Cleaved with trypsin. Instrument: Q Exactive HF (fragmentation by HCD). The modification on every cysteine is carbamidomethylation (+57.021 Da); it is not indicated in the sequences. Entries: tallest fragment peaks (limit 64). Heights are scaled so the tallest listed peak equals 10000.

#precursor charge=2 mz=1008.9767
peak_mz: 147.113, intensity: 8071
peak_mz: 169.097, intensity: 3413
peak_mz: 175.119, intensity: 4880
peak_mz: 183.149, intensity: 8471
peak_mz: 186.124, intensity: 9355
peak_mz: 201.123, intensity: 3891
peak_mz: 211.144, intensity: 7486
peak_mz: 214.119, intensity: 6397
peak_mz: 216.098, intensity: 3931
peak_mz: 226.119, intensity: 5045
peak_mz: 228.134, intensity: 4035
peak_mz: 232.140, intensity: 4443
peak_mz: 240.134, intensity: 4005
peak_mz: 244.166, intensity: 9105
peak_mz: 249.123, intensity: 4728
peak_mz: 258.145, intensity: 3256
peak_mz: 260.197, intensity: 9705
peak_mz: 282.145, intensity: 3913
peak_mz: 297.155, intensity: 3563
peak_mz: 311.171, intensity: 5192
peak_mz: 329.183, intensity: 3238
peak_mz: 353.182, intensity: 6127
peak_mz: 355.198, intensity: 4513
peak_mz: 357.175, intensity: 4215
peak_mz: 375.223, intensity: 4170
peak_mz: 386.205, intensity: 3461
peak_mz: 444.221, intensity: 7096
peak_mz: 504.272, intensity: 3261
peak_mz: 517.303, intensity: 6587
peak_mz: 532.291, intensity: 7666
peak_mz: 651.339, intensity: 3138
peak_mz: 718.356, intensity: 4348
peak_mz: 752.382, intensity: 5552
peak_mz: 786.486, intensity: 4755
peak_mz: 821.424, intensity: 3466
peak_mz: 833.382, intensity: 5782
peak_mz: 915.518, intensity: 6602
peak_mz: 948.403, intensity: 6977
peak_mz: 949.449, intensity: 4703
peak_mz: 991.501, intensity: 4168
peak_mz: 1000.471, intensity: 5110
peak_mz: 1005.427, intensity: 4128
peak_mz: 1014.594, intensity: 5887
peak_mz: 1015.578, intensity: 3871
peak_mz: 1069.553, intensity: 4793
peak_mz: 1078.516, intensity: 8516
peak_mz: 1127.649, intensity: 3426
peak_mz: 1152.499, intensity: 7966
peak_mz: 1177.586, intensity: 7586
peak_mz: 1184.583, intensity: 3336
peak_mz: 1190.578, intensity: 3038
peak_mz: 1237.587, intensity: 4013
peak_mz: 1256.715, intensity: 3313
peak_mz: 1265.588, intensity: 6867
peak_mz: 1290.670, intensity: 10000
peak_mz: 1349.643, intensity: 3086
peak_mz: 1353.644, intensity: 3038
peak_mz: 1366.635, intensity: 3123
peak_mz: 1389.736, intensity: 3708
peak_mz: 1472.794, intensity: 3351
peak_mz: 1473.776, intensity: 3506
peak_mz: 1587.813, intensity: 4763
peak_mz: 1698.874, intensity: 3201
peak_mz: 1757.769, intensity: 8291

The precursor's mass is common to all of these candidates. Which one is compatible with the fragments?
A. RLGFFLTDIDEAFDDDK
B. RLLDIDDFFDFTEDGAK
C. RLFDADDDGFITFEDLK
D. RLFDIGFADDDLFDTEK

C

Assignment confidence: 0.99
What each peak is:
260.20 y2
1757.77 b15
147.11 y1
1152.50 b10
532.29 b4
948.40 b8
1265.59 b11
833.38 b7
752.38 y6
1000.47 precursor-17^2+
1069.55 y9
718.36 b6
375.22 y3
1005.43 b9
1237.59 a11
1184.58 y10
504.27 y4
651.34 y5
1366.64 b12